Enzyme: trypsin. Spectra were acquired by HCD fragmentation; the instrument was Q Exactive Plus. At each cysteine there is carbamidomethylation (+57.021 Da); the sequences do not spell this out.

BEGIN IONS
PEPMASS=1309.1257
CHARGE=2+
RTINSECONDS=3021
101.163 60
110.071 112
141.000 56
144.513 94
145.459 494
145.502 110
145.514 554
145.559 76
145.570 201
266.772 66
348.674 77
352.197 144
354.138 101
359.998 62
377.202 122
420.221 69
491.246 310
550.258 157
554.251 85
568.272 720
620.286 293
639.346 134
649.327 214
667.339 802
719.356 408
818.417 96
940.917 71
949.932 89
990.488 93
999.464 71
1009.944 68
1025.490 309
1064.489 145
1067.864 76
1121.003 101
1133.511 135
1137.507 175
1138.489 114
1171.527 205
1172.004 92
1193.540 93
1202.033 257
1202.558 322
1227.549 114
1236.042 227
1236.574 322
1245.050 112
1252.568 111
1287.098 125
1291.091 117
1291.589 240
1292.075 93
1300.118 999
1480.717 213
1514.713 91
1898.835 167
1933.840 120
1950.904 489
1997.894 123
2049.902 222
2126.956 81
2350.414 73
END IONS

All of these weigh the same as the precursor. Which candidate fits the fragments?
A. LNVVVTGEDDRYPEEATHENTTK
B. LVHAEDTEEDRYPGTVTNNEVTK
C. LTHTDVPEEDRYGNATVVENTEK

C, namely LTHTDVPEEDRYGNATVVENTEK. The counts of b and y ions that match are 1 for A, 1 for B and 19 for C.

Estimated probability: 99%
Fragment annotation:
imm(H)	110.071
b3	352.197
HTD internal	354.138
y3	377.202
y4	491.246
b5-18	550.258
b5	568.272
y5	620.286
a6	639.346
b6-18	649.327
b6	667.339
y6	719.356
y7	818.417
b17(2+)	949.932
b18-18(2+)	990.488
b18(2+)	999.464
y18(2+)	1025.490
b20(2+)	1121.003
y20(2+)	1133.511
b10	1137.507
b21(2+)	1171.527
y21-17(2+)	1193.540
y21(2+)	1202.033
b22-17(2+)	1227.549
y22(2+)	1252.568
precursor-18(2+)	1300.118
y13	1480.717
y17-17	1933.840
y17	1950.904